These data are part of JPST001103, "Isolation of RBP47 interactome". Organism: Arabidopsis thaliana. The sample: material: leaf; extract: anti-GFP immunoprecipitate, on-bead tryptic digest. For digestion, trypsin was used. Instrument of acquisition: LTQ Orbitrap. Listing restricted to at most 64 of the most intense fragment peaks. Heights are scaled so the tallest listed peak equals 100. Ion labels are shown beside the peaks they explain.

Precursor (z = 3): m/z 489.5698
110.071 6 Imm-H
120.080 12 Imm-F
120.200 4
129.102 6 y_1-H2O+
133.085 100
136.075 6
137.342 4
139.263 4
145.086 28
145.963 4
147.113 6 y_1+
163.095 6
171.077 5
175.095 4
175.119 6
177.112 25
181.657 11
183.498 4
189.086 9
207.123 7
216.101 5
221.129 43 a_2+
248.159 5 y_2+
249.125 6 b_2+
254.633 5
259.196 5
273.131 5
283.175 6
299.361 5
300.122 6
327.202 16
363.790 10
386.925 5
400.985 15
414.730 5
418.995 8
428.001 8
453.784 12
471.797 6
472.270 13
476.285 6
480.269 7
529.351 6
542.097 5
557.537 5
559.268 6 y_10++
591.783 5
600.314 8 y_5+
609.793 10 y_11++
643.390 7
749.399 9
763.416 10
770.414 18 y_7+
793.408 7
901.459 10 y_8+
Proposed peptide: TFTSEMGLQSHTK
Certainty: almost certain, 99%
Competing matches: n/a
PTMs: none; Molecular formula: C62H99N17O22S; Theoretical neutral mass: 1465.6871 Da; Error: +0.3 ppm; Bonds covered: 7 of 12; Residues whose order the peaks leave open: T1-F2, S4-E5, G7-L8, Q9-H11